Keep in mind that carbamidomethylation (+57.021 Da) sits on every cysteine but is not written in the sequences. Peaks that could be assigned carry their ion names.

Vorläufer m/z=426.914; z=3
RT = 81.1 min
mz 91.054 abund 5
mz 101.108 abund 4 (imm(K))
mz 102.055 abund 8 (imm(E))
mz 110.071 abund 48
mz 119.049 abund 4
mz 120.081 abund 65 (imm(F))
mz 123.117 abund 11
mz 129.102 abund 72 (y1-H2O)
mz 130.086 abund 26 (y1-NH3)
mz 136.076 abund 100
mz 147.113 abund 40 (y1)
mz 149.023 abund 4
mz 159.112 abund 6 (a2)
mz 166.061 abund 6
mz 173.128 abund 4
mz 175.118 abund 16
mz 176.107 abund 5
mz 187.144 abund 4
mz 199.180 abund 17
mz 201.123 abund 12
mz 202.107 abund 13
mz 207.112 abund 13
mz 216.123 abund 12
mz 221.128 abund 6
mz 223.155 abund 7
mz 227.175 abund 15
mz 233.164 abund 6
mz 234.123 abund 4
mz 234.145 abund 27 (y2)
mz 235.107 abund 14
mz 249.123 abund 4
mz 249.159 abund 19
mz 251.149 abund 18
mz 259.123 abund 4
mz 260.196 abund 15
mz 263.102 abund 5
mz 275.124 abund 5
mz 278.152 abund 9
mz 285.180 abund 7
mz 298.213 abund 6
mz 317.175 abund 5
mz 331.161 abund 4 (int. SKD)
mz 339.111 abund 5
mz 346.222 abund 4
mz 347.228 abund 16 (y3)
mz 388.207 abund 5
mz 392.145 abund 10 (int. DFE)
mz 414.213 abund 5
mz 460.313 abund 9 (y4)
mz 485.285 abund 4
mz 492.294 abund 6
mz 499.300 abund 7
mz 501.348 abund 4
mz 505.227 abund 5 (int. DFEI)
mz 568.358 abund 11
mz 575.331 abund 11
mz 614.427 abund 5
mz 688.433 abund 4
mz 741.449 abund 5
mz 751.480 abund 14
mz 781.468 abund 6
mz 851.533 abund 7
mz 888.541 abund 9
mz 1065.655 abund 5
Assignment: VSKDFEIILSK [probable, 90%]
Modifications: none; Chemical formula: C59H99N13O18; Theoretical neutral mass: 1277.7231 Da; Backbone bonds with an ion: 4 of 10; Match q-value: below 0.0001; Neutral mass: 1277.720 Da; Order not shown by the fragments: V1-I7

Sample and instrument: Organism: Schistosoma mansoni. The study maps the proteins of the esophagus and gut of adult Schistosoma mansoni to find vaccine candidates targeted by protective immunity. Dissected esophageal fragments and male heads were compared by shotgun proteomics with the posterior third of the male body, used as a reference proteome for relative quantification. Recorded for this sample: material: male posterior third (back end); time: adult, 45 days after mouse infection; sex: male. Peptides were produced with trypsin as the protease.